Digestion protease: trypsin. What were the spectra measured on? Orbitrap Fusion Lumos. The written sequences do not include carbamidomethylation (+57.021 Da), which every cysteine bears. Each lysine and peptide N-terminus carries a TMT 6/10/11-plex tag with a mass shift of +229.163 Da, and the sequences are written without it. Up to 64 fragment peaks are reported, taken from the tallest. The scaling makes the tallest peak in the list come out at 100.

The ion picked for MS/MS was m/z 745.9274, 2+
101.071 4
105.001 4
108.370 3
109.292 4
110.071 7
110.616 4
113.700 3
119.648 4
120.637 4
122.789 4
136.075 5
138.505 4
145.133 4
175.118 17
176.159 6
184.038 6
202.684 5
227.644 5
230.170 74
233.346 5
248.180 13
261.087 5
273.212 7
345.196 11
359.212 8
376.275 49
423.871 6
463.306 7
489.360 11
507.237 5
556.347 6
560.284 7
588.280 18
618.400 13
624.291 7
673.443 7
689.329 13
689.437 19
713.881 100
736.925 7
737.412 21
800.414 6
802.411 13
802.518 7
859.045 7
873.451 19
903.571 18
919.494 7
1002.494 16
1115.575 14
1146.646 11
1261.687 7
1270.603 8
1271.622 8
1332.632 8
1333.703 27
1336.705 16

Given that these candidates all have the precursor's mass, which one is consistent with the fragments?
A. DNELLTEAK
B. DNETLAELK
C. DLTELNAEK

(B)

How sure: secure, 99%
Matched peaks: 376.275 (y1+) | 489.360 (y2+) | 618.400 (y3+) | 689.437 (y4+) | 802.518 (y5+) | 903.571 (y6+) | 1146.646 (y8+) | 345.196 (b1+) | 588.280 (b3+) | 689.329 (b4+) | 802.411 (b5+) | 873.451 (b6+) | 1002.494 (b7+) | 1115.575 (b8+) | 560.284 (a3+) | 736.925 (precursor-H2O++) | 737.412 (precursor-NH3++) | 230.170 (tag ion)